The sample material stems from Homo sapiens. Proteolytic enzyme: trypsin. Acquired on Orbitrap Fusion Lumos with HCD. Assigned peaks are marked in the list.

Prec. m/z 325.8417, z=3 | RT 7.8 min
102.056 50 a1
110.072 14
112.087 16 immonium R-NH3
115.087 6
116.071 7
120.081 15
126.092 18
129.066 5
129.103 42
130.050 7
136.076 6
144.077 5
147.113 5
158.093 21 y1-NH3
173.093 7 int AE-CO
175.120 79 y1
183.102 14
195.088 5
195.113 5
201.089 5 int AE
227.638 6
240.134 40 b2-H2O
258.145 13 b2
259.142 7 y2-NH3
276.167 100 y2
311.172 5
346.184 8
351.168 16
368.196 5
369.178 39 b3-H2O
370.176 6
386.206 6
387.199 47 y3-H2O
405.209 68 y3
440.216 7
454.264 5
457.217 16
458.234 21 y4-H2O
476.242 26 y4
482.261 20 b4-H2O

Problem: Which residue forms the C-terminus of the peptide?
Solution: Arginine [R].

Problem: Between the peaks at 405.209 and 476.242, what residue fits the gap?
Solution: The gap is 71.033, which matches alanine (A), residue mass 71.037.

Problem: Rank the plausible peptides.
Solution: EKEIAETR (prob. 99%)